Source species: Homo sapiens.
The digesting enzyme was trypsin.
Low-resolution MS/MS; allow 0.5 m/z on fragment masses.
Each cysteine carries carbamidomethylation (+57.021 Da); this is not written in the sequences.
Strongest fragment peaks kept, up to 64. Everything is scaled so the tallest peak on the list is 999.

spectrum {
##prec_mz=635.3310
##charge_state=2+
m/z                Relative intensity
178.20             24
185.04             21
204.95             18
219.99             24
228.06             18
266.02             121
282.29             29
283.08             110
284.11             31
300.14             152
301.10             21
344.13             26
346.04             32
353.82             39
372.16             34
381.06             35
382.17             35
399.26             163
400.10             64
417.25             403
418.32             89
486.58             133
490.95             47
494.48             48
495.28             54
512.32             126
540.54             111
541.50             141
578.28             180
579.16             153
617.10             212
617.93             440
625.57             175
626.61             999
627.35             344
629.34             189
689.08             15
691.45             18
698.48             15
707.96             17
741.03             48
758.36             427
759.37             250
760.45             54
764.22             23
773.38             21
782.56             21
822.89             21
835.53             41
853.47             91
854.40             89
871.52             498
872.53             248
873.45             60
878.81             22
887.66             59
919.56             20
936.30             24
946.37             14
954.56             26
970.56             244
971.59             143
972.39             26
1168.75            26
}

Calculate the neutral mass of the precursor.
1268.647 Da, i.e. (m/z − 1.00728) × 2.

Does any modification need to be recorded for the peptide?
None to report.

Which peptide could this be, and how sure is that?
NGQVIEPDKNR (0.99)

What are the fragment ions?
* 283.08 = b3-NH3
* 300.14 = b3
* 382.17 = b4-NH3
* 399.26 = b4
* 417.25 = y3
* 418.32 = y3 isotope
* 495.28 = b5-NH3
* 512.32 = b5
* 578.28 = y10 2+
* 626.61 = p-H2O 2+
* 629.34 = y5
* 758.36 = y6
* 759.37 = y6 isotope
* 835.53 = b8-H2O
* 853.47 = b8
* 871.52 = y7
* 872.53 = y7 isotope
* 970.56 = y8
* 971.59 = y8 isotope

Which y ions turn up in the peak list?
y3, y5, y6, y7, y8 and y10.